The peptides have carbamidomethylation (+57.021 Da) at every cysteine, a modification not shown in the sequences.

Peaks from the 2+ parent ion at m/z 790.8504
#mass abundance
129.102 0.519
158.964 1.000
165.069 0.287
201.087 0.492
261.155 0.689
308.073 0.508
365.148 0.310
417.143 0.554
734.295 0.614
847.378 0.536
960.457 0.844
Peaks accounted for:
| m/z | ion |
|---|---|
| 261.155 | y2 +NK |
| 734.295 | y6 |
| 847.378 | y7 +I |
| 960.457 | y8 +L |
| 201.087 | b2 +AE |
| 129.102 | y1-H2O |
| 308.073 | internal-M(+15.99)C |
First choice: AEM(+15.99)CILIDENDNK - 90%
Molecular formula: C63H105N17O26S2
Explained intensity: 66%
Bond coverage: 5 of 12
Organism: Rattus norvegicus
Precursor neutral mass: 1579.686 Da
Peptide ends: one end was not made by the enzyme

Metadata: Material from Rattus norvegicus was analysed. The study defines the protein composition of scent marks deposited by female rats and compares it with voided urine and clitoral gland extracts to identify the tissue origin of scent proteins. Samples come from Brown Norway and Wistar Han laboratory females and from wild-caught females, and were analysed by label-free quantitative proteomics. The enzyme used for digestion was trypsin.